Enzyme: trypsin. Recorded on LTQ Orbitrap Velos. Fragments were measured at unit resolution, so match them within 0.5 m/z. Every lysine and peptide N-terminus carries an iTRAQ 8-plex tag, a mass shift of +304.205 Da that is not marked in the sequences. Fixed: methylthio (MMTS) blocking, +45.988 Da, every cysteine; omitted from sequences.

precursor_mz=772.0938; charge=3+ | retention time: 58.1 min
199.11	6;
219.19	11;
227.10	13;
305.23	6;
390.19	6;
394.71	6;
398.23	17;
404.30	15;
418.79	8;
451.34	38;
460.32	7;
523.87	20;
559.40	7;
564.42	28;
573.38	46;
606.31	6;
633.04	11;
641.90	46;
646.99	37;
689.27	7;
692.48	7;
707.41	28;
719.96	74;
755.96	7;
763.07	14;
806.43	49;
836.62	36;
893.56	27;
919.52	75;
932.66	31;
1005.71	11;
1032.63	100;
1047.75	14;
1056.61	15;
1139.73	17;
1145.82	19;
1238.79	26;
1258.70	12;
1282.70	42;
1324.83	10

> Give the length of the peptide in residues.
Its length is 16 residues.

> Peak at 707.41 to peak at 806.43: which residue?
Here the gap is 99.02, a match for valine (V) with its residue mass of 99.07.

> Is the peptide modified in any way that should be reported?
Nope.

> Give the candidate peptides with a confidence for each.
EGDTVLLPEYGGSQIK
Confidence in the match: high
Also possible: none in contention

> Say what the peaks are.
390.19: y4^2
418.79: y5^2
451.34: y1
460.32: b6^2
564.42: y2
606.31: b3
633.04: y9-H2O^2
641.90: y9^2
692.48: y3
707.41: b4
806.43: b5
836.62: y5
893.56: y6
919.52: b6
932.66: b15^2
1032.63: b7
1056.61: y7
1258.70: b9
1282.70: y9

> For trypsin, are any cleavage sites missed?
Missed sites: 0.